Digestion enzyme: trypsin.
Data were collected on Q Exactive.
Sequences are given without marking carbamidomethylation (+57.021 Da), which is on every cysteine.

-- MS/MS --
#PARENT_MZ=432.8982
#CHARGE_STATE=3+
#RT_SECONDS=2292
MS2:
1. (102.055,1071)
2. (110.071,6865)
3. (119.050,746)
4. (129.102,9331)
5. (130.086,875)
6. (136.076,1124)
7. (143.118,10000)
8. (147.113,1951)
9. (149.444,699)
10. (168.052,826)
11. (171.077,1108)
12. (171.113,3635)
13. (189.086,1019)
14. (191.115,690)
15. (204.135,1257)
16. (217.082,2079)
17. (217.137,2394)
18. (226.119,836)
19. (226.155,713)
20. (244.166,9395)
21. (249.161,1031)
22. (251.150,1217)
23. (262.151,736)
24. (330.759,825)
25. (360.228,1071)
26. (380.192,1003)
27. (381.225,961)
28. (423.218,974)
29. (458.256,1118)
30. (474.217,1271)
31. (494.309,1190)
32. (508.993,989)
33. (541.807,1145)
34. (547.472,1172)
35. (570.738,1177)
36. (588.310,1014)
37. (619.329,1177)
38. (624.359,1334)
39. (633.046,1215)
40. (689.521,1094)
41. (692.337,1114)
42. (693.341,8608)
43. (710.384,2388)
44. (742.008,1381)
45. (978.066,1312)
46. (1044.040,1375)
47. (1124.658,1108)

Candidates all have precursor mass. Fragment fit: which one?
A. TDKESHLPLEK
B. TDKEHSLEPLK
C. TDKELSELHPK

C
b and y ions matched: 3 for A, 3 for B and 8 for C.

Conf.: confident, 99%
Fragment ions: 244.166 [y2], 129.102 [y1-18], 110.071 [imm(H)], 710.384 [y6], 217.082 [b2], 147.113 [y1], 474.217 [b4], 494.309 [y4], 102.055 [imm(E)], 189.086 [a2], 380.192 [int(ELH)], 381.225 [y3], 130.086 [y1-17], 226.155 [y2-18], 191.115 [y3^2]